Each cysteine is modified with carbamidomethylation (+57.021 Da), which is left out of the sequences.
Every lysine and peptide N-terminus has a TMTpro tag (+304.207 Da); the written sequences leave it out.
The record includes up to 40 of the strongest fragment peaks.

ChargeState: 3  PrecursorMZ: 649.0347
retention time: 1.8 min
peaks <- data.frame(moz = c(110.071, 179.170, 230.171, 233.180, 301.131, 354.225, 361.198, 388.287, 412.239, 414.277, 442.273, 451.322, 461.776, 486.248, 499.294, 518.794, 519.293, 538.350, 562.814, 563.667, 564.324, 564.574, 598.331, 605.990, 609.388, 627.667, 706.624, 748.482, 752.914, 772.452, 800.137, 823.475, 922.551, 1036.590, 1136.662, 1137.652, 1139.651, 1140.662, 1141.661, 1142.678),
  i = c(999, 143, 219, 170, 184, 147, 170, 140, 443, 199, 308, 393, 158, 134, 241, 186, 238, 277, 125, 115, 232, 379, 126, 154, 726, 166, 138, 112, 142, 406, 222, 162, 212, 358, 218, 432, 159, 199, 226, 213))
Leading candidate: HGPINVNHYASK
Confidence in the match: 0.99
PTMs: only the fixed ones; Formula: C75[13C]14H139N21[15N]4O23; Monoisotopic mass: 1944.0827 Da; Precursor mass error: -0.2 ppm; Share of listed intensity explained: 55%; Cleavages seen: 9 of 11; Residues the ladder does not order: P3-N5
Annotated peaks: [(110.07, "imm. H"), (301.13, "internal HY"), (412.24, "b5++"), (414.28, "a1+"), (442.27, "b1+"), (451.32, "y1+"), (461.78, "b6++"), (499.29, "b2+"), (518.79, "b7++"), (519.29, "b7++ 13C"), (538.35, "y2+"), (609.39, "y3+"), (772.45, "y4+"), (823.48, "b5+"), (922.55, "b6+"), (1036.59, "b7+")]

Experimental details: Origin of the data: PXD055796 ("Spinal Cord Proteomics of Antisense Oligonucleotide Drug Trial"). The sample was sourced from Homo sapiens. The sample: run type: fraction series; material: spinal cord tissue; extract: high-pH reversed-phase peptide fraction; fraction: 06. Proteins were subjected to digestion with trypsin. Spectra were acquired by HCD fragmentation; the instrument was Orbitrap Astral.